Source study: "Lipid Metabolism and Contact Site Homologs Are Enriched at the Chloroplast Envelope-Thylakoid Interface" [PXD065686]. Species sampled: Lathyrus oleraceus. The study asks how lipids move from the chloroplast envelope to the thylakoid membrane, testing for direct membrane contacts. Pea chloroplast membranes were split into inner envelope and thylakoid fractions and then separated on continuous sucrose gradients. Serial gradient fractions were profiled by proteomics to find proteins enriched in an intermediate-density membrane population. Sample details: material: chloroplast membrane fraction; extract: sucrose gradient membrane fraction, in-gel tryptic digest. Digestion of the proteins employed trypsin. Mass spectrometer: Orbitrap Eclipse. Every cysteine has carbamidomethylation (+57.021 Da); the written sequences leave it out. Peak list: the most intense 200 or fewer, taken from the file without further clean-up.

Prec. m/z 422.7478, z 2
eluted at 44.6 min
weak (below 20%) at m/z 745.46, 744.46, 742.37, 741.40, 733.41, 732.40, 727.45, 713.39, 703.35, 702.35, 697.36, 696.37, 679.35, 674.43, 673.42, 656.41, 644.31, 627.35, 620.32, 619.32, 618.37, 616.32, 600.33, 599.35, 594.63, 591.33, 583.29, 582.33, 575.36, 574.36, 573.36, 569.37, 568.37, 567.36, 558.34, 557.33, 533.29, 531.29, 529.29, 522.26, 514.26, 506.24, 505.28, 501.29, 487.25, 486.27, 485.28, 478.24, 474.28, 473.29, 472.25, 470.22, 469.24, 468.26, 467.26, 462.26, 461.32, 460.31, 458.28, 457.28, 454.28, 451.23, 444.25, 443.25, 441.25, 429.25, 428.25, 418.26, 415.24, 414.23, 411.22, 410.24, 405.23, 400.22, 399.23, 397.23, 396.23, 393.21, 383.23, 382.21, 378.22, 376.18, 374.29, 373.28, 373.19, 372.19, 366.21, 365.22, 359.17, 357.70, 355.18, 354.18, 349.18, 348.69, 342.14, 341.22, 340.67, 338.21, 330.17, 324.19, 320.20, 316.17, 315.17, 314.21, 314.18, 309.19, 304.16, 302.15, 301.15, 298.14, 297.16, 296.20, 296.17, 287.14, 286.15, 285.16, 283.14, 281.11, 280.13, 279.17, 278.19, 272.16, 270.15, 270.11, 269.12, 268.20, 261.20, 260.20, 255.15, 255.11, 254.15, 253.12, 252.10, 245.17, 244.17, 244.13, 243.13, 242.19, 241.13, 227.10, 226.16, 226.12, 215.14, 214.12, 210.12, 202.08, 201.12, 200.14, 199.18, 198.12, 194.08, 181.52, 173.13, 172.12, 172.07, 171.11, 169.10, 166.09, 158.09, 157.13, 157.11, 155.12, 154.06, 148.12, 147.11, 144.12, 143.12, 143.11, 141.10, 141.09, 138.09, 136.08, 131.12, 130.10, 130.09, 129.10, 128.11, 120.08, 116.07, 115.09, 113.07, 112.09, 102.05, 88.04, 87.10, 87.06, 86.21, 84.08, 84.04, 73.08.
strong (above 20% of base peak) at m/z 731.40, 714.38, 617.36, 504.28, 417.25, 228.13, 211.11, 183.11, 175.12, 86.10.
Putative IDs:
* LNISLER, 70%
* LNLSLER, 30%
What each peak is (first sequence): 84.04 [imm. E-H2O], 86.10 [imm. L/I], 87.06 [imm. N], 87.10 [imm. L/I isotope], 102.05 [imm. E], 112.09 [imm. R-NH3], 157.11 [y1-H2O], 158.09 [y1-NH3], 173.13 [internal IS-CO], 175.12 [y1], 183.11 [internal IS-H2O], 200.14 [a2], 201.12 [internal IS], 210.12 [b2-H2O], 211.11 [b2-NH3], 215.14 [internal LE-CO], 228.13 [b2], 243.13 [internal LE], 244.13 [y4-NH3^2+], 286.15 [y2-H2O], 287.14 [y2-NH3], 296.20 [internal ISL-H2O], 297.16 [internal NIS-H2O], 304.16 [y2], 309.19 [y5^2+], 314.21 [internal ISL], 315.17 [internal NIS], 316.17 [internal NIS isotope], 324.19 [b3-NH3], 330.17 [internal SLE], 341.22 [b3], 357.70 [y6-NH3^2+], 366.21 [y6^2+], 399.23 [y3-H2O], 400.22 [y3-NH3], 410.24 [b4-H2O], 411.22 [b4-NH3], 414.23 [p-NH3^2+], 417.25 [y3], 428.25 [b4], 429.25 [b4 isotope], 443.25 [internal ISLE], 486.27 [y4-H2O], 487.25 [y4-NH3], 504.28 [y4], 505.28 [y4 isotope], 599.35 [y5-H2O], 600.33 [y5-NH3], 617.36 [y5], 618.37 [y5 isotope], 713.39 [y6-H2O], 714.38 [y6-NH3], 731.40 [y6], 732.40 [y6 isotope], 733.41 [y6 2nd isotope]
Looks chimeric with: VAVNSLLK (2+, m/z 422.27): 147.11 [y1], 171.11 [b2], 260.20 [y2], 373.28 [y3], 460.31 [y4], 574.36 [y5], 744.46 [y7]